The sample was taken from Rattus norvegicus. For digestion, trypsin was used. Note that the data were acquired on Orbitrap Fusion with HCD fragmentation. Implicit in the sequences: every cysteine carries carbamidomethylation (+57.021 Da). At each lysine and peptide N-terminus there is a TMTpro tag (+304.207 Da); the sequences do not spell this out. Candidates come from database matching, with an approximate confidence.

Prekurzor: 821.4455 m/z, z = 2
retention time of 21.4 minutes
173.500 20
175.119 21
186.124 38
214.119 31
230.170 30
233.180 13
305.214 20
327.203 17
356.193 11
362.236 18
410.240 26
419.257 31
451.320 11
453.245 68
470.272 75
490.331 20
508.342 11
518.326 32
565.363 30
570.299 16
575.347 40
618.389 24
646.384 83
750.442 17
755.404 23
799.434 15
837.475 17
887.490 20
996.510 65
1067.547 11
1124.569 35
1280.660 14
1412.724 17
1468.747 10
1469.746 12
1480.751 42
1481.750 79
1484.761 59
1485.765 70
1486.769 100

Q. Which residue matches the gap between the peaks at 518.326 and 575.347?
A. Measured gap 57.021 versus residue mass 57.021: a match to glycine (G).

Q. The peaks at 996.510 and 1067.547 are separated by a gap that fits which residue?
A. The match is alanine (A): gap 71.037, residue mass 71.037.

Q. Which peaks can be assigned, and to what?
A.
y1 +R 175.119
y4 +PPT 470.272
y7 +PST 755.404
y10 +PGS 996.510
y11 +A 1067.547
y12 +G 1124.569
y14 +GV 1280.660
b1 +G 362.236
b2 +G 419.257
b3 +V 518.326
b4 +G 575.347
b5 +A 646.384
b8 +PGS 887.490
y3-NH3 356.193
y4-NH3 453.245
a3 490.331
a5 618.389
internal-GVG 214.119
intact tag 305.214

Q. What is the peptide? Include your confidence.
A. GGVGAPGSPSTPPTR
Confidence: very strong, 99%

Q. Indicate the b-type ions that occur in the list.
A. b1, b2, b3, b4, b5 and b8.

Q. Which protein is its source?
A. Protein phosphatase 1H (Ppm1h, Q5M821), residues 213 to 227.

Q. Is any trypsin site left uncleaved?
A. Zero.